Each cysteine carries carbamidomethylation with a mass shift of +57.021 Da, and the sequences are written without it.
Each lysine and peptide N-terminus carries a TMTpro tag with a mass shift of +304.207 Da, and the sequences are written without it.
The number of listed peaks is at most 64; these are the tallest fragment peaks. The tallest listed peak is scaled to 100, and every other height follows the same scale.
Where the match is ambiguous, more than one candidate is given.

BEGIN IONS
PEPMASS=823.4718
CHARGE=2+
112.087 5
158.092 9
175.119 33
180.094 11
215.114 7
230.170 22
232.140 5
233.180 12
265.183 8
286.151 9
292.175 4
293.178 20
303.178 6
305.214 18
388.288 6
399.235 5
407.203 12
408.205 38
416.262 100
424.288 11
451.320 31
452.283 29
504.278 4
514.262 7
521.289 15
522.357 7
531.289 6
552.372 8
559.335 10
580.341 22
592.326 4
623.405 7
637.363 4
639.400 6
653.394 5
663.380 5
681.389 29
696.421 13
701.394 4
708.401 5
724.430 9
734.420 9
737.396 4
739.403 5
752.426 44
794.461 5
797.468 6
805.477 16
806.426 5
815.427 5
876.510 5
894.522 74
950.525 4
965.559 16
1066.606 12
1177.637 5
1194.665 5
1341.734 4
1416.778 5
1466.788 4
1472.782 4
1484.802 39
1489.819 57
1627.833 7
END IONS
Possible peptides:
- FQTAPTGSTK (confident)
PTMs: only the fixed ones | Formula: C61[13C]14H122N14[15N]4O22 | Precursor error: -2.5 ppm | Matched intensity: 40% | Bonds covered: 9 of 9 | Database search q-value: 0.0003 | Organism: Python bivittatus | Neutral mass: 1644.929 Da
What each peak is:
- y6, 894.522
- b4, 752.426
- y1, 451.320
- b1, 452.283
- b3, 681.389
- b2, 580.341
- cleaved tag, 305.214
- y7, 965.559
- y4, 696.421
- y8, 1066.606
- a1, 424.288
- b4-H2O, 734.420
- a4, 724.430
- y2, 552.372
- y5, 797.468
- y3, 639.400
- a3, 653.394
- y6-H2O, 876.510
- y5^2, 399.235
- b3-H2O, 663.380
- y9, 1194.665
- b6, 950.525

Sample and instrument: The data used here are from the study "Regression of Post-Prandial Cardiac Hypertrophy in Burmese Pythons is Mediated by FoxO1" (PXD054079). The sample material stems from Python bivittatus. Conditions of this sample: material: heart ventricle tissue; mixed: pooled feeding timepoints (TMT multiplex). The proteins were cleaved with trypsin. Instrument of acquisition: Q Exactive HF-X. Processing: isotope clusters collapsed and converted to charge 1; other peaks left as measured.